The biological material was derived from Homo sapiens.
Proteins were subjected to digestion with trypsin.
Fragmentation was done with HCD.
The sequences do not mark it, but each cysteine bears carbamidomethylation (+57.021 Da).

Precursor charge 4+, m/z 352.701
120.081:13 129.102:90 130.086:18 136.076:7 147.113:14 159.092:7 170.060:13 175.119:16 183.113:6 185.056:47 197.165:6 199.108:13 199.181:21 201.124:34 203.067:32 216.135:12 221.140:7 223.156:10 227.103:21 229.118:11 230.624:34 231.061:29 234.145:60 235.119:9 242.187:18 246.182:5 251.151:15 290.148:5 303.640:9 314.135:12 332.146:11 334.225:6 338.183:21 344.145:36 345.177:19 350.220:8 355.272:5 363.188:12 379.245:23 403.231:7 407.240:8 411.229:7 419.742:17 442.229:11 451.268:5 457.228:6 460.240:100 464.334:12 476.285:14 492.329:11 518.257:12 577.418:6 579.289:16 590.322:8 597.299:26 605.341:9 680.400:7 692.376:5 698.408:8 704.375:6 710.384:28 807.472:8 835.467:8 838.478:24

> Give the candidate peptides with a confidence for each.
IDDLIKLHPESK (confidence 0.99)

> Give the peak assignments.
129.102 is y1-H2O, 130.086 is y1-NH3, 147.113 is y1, 199.108 is internal PE-CO, 201.124 is a2, 203.067 is internal DD-CO, 216.135 is y2-H2O, 223.156 is internal LH-CO, 227.103 is internal PE, 229.118 is b2, 230.624 is y4(2+), 231.061 is internal DD, 234.145 is y2, 235.119 is internal HP, 242.187 is internal IK, 251.151 is internal LH, 290.148 is y5-H2O(2+), 314.135 is internal PES, 344.145 is b3, 345.177 is y3-H2O, 355.272 is internal LIK, 363.188 is y3, 379.245 is internal KLH, 411.229 is y7-NH3(2+), 419.742 is y7(2+), 442.229 is y4-H2O, 457.228 is b4, 460.240 is y4, 476.285 is y8(2+), 492.329 is internal IKLH, 579.289 is y5-H2O, 597.299 is y5, 680.400 is b6-H2O, 692.376 is y6-H2O, 698.408 is b6, 710.384 is y6, 838.478 is y7

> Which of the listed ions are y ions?
y1, y2, y3, y4, y5, y6, y7 and y8.

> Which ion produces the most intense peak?
Assignment for m/z 460.240: y4, i.e. the last 4 residues (PESK), charge 1+.

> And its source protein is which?
T-complex protein 1 subunit alpha (TCP1, P17987), residues 527 to 538.